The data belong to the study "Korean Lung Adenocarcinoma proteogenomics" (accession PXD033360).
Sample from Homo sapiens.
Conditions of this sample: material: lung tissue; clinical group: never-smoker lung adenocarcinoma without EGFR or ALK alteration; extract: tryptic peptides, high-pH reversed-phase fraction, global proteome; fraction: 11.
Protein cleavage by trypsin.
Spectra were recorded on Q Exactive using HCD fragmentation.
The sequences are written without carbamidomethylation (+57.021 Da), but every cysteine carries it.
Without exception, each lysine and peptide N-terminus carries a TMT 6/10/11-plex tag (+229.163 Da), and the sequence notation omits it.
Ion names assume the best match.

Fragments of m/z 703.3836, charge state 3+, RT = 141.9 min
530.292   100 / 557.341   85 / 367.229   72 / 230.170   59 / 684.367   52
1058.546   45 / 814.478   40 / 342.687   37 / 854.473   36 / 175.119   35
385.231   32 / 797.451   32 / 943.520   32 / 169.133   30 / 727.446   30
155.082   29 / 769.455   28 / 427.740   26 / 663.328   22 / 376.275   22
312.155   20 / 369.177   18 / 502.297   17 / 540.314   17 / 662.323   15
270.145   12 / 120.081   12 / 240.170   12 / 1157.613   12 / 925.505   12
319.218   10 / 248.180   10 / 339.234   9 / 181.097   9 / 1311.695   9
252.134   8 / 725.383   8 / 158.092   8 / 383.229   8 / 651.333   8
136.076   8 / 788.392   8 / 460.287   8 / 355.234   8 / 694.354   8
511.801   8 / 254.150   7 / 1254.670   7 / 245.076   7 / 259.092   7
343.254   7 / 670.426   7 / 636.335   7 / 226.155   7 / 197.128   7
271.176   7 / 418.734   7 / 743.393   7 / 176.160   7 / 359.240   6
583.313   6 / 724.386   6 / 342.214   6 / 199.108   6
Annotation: y1 = 175.119 | y3 = 359.240 | y4 = 460.287 | y5 = 557.341 | y6 = 670.426 | y7 = 727.446 | y8 = 814.478 | y9 = 943.520 | y10 = 1058.546 | y11 = 1157.613 | y12 = 1254.670 | y13 = 1311.695 | b1 = 367.229 | b2 = 530.292 | b4 = 684.367 | b4(2+) = 342.687 | b5 = 797.451 | b6 = 854.473 | b6(2+) = 427.740 | b9(2+) = 583.313 | y1-17 = 158.092 | y2-17 = 271.176 | y3-17 = 342.214 | y5-17 = 540.314 | y9-18 = 925.505 | b6-18(2+) = 418.734 | a1 = 339.234 | a2 = 502.297 | a5 = 769.455 | int. PG = 155.082 | int. PV-28 = 169.133 | int. PT-18 = 181.097 | int. PV = 197.128 | int. PT = 199.108 | int. DE = 245.076 | int. PTA-18 = 252.134 | int. GPV = 254.150 | int. PTA = 270.145 | int. PVD = 312.155 | int. GPVD = 369.177 | int. IPTA = 383.229 | immonium Y = 136.076 | whole tag = 230.170
Sequence: HYPGIGPVDESGIPTAIR
Estimated confidence: high
Mods: only the fixed ones
Calculated mass: 2107.1265 Da
Error: +1.2 ppm
Intensity explained: 82%
Source protein: Sorbin and SH3 domain-containing protein 2 (SORBS2, O94875)
Specificity: one end was not made by the enzyme